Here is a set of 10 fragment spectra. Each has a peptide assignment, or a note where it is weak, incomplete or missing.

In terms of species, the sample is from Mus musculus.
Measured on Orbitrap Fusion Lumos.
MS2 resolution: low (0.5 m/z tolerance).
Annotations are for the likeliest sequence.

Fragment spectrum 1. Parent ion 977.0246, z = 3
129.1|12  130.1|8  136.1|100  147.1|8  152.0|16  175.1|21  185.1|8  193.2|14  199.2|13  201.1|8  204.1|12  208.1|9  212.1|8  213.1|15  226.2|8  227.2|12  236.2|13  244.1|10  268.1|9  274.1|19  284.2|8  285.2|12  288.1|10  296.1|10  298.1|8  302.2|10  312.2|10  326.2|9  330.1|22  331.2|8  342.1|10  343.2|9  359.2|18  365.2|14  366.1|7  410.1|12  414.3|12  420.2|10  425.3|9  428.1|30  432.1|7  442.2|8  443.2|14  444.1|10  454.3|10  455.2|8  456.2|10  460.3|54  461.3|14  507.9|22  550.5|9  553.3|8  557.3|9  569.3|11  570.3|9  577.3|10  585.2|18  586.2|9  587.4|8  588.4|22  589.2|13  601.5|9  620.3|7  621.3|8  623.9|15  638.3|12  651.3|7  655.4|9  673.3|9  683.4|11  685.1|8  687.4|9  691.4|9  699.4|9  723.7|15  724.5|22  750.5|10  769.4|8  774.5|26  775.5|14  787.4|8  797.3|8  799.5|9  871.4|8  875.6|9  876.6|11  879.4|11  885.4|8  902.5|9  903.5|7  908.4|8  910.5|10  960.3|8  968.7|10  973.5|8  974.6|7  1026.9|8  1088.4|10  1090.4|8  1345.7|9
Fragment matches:
* 136.1 = imm Y
* 460.3 = y4
* 774.5 = y7
* 588.4 = y5
* 175.1 = y1
* 623.9 = y12^2
* 775.5 = y7 iso1
* 461.3 = y4 iso1
* 193.2 = a2
* 1088.4 = b9-H2O
* 799.5 = y15-H3PO4^2
* 902.5 = y8
* 687.4 = y6
* 973.5 = y9
* 1026.9 = y18^2
* 1090.4 = y20-H3PO4^2
* 442.2 = y4-H2O
Suggested sequence: GYS(+79.97)S(+79.97)PEPDIQDS(+79.97)S(+79.97)GSEAQSVKPSTR, 35%; else GYS(+79.97)S(+79.97)PEPDIQDS(+79.97)SGS(+79.97)EAQSVKPSTR, 25%; else GYS(+79.97)S(+79.97)PEPDIQDSS(+79.97)GS(+79.97)EAQSVKPSTR, 20%
Localization is not certain.
Species: Mus musculus

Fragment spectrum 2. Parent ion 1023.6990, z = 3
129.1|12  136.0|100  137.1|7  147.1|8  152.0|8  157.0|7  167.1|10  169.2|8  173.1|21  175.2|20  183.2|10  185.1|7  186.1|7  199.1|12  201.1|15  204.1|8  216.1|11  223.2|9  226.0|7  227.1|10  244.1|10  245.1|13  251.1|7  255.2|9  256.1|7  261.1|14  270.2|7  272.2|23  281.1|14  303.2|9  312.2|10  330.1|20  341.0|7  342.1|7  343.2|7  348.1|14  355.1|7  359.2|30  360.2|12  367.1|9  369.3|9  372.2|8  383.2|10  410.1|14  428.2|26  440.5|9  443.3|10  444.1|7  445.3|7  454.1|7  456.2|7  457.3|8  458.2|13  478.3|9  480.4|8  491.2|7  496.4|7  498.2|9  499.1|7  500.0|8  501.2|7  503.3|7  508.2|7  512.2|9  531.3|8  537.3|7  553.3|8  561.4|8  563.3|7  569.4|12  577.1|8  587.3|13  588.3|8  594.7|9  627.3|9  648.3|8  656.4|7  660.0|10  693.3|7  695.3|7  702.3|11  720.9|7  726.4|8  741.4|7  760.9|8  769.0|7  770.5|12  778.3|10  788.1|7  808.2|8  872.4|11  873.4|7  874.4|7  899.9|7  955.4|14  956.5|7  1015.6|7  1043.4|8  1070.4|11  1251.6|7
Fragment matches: none made
Suggested sequence: unidentified

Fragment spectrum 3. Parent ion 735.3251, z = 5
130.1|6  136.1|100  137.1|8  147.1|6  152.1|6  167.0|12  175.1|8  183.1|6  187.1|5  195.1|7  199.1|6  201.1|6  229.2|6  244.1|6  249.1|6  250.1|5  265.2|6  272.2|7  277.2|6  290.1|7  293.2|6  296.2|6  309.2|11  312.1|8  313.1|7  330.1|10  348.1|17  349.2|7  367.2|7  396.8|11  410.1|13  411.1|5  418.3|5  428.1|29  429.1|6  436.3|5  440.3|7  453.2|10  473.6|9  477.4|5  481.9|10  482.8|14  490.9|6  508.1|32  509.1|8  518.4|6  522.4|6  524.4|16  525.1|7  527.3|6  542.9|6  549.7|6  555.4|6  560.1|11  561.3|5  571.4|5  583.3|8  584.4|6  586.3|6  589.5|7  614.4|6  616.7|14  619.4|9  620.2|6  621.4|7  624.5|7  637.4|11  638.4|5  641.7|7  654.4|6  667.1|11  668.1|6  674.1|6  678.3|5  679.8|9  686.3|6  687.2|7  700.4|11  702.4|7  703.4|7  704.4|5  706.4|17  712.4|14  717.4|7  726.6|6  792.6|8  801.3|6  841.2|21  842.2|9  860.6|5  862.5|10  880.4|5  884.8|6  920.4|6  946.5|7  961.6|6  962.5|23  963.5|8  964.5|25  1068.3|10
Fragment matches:
* 428.1 = y3
* 841.2 = y16^2
* 348.1 = b3-H2O or y6^2
* 706.4 = y20^3
* 524.4 = y10^2
* 616.7 = y12^2 or y17^3
* 560.1 = b5
* 667.1 = y13^2
* 396.8 = y7^2
* 862.5 = y8-NH3
* 175.1 = y1
* 624.5 = y5
* 272.2 = y2
* 429.1 = y3 iso1
* 199.1 = b2
* 527.3 = y4
* 561.3 = b5 iso1
Suggested sequence: TPS(+79.97)PPEEPS(+79.97)PLPS(+79.97)PTAS(+79.97)PNHTLAPASPAPVRPR, 30%; else TPS(+79.97)PPEEPS(+79.97)PLPS(+79.97)PT(+79.97)ASPNHTLAPASPAPVRPR, 25%; else T(+79.97)PS(+79.97)PPEEPS(+79.97)PLPS(+79.97)PTASPNHTLAPASPAPVRPR, 10%
Localization is not certain.

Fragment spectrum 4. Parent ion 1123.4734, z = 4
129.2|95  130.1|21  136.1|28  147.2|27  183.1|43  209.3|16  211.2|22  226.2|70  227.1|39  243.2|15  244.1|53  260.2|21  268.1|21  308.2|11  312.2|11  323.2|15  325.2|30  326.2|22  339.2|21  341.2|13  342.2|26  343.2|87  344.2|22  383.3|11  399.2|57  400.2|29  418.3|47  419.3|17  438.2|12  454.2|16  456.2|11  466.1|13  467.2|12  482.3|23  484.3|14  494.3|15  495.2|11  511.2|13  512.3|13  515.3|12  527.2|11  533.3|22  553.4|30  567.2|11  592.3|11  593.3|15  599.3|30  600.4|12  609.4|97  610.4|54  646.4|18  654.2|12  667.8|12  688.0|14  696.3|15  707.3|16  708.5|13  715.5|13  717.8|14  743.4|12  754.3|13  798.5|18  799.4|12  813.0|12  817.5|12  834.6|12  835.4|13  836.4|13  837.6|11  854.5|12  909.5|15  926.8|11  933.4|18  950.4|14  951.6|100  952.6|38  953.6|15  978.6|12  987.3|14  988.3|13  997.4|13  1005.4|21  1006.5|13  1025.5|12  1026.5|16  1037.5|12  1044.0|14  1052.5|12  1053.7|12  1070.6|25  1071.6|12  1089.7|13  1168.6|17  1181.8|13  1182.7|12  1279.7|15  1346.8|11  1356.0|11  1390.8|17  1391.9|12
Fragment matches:
* 951.6 = b9
* 129.2 = y1-H2O
* 343.2 = b3
* 226.2 = b2-H2O
* 244.1 = b2
* 418.3 = y4
* 952.6 = b9 iso1
* 553.4 = b5
* 325.2 = b3-H2O
* 136.1 = imm Y
* 147.2 = y1
* 533.3 = y5
* 260.2 = y2
* 646.4 = y6
* 1168.6 = y11-H3PO4
* 419.3 = y4 iso1
* 243.2 = y2-NH3
* 593.3 = b6-NH3
* 836.4 = b8
* 715.5 = y7-H3PO4
* 978.6 = b18^2
* 515.3 = y5-H2O
* 592.3 = b6-H2O
Suggested sequence: KDVPLGPEDPKEEDGSFDYS(+79.97)DEDNKPLQGS(+79.97)QTS(+79.97)LDGTIK, 30%; else KDVPLGPEDPKEEDGSFDYS(+79.97)DEDNKPLQGSQT(+79.97)S(+79.97)LDGTIK, 15%; else KDVPLGPEDPKEEDGS(+79.97)FDYSDEDNKPLQGS(+79.97)QTS(+79.97)LDGTIK, 10%; else KDVPLGPEDPKEEDGSFDY(+79.97)SDEDNKPLQGS(+79.97)QTS(+79.97)LDGTIK, 10%
Localization is not certain.

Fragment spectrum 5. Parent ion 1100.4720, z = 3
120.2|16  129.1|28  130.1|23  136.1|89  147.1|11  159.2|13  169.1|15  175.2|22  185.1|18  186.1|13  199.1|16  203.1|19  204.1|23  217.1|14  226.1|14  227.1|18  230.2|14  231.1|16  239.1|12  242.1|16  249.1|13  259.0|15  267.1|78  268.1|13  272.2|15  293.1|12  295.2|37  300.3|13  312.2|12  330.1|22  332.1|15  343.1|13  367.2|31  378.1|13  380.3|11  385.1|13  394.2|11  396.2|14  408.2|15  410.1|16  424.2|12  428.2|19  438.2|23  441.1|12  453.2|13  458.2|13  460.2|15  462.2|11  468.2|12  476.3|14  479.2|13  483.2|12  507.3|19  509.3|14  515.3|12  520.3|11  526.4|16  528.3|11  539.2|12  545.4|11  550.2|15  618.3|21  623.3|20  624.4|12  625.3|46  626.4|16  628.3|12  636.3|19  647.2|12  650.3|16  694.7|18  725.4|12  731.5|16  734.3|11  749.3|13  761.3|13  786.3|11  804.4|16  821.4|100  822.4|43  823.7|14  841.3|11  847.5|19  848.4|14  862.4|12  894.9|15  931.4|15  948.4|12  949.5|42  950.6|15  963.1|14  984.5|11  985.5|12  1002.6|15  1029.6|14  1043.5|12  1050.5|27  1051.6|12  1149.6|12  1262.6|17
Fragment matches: none made
Suggested sequence: not identified

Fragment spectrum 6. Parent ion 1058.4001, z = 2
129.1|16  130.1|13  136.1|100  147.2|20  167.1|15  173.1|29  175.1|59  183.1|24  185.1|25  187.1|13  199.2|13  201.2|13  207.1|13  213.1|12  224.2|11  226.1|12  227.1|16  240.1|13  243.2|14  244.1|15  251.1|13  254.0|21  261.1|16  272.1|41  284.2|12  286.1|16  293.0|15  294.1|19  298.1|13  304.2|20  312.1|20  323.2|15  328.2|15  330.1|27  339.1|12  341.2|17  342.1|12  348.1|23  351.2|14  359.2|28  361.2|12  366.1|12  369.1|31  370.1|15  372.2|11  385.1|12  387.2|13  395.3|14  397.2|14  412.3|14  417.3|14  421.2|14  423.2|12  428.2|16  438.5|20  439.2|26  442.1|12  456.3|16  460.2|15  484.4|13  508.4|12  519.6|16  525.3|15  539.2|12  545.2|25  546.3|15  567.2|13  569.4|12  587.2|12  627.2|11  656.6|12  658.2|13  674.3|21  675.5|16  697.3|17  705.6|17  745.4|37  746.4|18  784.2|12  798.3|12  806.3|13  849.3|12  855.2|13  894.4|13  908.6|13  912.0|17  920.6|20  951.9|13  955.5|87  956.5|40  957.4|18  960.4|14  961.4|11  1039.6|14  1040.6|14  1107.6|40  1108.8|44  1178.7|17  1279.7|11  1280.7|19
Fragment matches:
* 955.5 = y8
* 175.1 = y1
* 272.1 = b3
* 956.5 = y8 iso1
* 745.4 = y6
* 369.1 = b4-H2O
* 359.2 = a4
* 545.2 = y4
* 185.1 = b2
* 674.3 = y5
* 304.2 = y2
* 746.4 = y6 iso1
* 286.1 = y2-H2O
* 456.3 = b5-H2O
* 167.1 = b2-H2O
* 244.1 = a3
* 417.3 = y3
* 387.2 = b4
Suggested sequence: SPSDSST(+79.97)AS(+79.97)T(+79.97)PIAEQIER, 20%; else SPSDSS(+79.97)T(+79.97)AST(+79.97)PIAEQIER, 15%; else SPSDS(+79.97)STAS(+79.97)T(+79.97)PIAEQIER, 15%; else SPSDSS(+79.97)TAS(+79.97)T(+79.97)PIAEQIER, 10%
Localization is not certain.

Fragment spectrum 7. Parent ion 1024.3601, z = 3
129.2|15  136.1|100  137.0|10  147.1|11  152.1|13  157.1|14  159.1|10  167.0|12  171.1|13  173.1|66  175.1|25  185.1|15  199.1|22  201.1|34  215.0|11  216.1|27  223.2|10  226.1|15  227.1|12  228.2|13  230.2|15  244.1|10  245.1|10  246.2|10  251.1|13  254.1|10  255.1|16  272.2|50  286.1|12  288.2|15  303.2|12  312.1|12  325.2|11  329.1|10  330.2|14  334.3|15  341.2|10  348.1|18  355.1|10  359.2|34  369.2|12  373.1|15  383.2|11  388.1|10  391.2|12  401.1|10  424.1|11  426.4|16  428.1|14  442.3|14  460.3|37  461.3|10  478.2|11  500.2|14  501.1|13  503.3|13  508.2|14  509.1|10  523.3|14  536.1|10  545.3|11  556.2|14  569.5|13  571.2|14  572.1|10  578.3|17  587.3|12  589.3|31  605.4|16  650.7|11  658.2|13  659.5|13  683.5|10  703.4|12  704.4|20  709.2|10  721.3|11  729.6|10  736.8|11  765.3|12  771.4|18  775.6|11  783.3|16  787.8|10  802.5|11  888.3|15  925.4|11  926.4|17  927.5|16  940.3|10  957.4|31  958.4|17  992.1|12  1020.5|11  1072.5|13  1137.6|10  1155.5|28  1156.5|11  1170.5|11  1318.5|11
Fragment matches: none made
Suggested sequence: unidentified

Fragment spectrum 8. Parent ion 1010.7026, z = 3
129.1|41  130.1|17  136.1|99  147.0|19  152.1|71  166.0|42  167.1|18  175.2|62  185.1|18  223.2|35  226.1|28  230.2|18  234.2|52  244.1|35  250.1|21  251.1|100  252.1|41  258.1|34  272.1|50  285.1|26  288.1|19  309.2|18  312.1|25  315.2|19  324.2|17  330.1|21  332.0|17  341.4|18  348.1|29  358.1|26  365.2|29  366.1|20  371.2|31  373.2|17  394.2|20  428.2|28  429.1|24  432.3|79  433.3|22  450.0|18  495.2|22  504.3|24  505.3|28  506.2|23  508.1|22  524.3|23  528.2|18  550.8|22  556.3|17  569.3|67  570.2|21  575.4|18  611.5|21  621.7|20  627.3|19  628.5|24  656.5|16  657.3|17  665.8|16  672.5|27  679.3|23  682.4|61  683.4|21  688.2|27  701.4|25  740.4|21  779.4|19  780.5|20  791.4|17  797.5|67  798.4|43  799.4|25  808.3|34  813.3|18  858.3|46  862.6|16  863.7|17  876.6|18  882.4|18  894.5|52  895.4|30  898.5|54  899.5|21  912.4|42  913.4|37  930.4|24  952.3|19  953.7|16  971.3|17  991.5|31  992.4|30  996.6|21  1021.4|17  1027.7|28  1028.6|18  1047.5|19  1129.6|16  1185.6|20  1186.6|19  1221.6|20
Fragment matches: none made
Suggested sequence: no confident match

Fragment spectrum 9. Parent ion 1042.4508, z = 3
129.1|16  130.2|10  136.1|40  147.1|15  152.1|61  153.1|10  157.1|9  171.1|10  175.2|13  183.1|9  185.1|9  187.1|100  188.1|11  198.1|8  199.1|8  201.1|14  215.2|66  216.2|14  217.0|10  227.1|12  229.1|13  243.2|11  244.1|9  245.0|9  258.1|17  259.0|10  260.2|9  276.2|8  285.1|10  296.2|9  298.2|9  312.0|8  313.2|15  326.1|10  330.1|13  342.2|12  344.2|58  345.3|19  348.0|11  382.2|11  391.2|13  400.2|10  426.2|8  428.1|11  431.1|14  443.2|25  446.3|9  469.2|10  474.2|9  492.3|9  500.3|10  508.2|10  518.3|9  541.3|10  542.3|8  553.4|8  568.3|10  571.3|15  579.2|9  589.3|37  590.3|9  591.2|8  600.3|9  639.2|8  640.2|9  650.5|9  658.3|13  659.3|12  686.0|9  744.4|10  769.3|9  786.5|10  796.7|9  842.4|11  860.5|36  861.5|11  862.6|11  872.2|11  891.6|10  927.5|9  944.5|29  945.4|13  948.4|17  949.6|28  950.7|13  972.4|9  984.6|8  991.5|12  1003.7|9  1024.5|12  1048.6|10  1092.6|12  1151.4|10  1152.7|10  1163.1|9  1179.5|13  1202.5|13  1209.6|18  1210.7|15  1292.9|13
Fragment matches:
* 187.1 = a2
* 215.2 = b2
* 344.2 = b3
* 136.1 = imm Y
* 589.3 = y5
* 443.2 = b4
* 1209.6 = y10-H3PO4
* 129.1 = y1-H2O
* 571.3 = y5-H2O
* 147.1 = y1
* 391.2 = y3
* 658.3 = y6-H3PO4
* 326.1 = b3-H2O
* 492.3 = y4
* 474.2 = y4-H2O
* 590.3 = y5 iso1
* 276.2 = y2
Suggested sequence: TLEVVSPSQSVTGSAGHT(+79.97)PYYQS(+79.97)PTDEK, 40%; else TLEVVSPSQSVT(+79.97)GSAGHTPYYQS(+79.97)PTDEK, 15%; else TLEVVS(+79.97)PSQSVTGSAGHTPYYQS(+79.97)PTDEK, 10%; else TLEVVSPSQS(+79.97)VTGSAGHTPYYQS(+79.97)PTDEK, 10%
Localization is not certain.

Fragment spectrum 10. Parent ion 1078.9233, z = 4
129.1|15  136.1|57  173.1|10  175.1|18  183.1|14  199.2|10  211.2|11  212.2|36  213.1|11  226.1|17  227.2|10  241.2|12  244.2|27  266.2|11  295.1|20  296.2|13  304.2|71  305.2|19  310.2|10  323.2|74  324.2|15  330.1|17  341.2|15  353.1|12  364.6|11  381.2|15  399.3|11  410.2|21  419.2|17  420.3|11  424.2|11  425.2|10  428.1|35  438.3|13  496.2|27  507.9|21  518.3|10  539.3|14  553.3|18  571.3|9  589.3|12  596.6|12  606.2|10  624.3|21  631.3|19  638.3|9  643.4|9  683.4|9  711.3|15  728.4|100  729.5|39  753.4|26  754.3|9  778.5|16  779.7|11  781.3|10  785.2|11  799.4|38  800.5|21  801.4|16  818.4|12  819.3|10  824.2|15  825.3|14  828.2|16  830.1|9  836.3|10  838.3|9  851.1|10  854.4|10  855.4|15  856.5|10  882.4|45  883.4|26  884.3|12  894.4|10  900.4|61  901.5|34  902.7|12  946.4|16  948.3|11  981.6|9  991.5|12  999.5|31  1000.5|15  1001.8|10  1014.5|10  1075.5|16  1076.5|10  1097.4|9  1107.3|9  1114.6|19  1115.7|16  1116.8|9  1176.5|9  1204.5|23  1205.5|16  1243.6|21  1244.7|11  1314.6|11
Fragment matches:
* 728.4 = y6
* 304.2 = y2
* 900.4 = y8
* 729.5 = y6 iso1
* 799.4 = y7
* 901.5 = y8 iso1
* 999.5 = y9
* 1243.6 = y11
* 800.5 = y7 iso1
* 631.3 = y5
* 1114.6 = y10
* 175.1 = y1
* 419.2 = y3
* 1115.7 = y10 iso1
* 1000.5 = y9 iso1
* 1314.6 = y12
* 1244.7 = y11 iso1
* 199.2 = b2-H3PO4
* 518.3 = y4
Suggested sequence: ES(+79.97)PPQPPADDGAEEPGSETSDAKS(+79.97)T(+79.97)PT(+79.97)AEDVTAPLVDER, 10%; else ES(+79.97)PPQPPADDGAEEPGSETS(+79.97)DAKST(+79.97)PT(+79.97)AEDVTAPLVDER, 10%; else ES(+79.97)PPQPPADDGAEEPGS(+79.97)ETSDAKST(+79.97)PT(+79.97)AEDVTAPLVDER, 5%; else ES(+79.97)PPQPPADDGAEEPGS(+79.97)ETS(+79.97)DAKST(+79.97)PTAEDVTAPLVDER, 5%
Localization is not certain.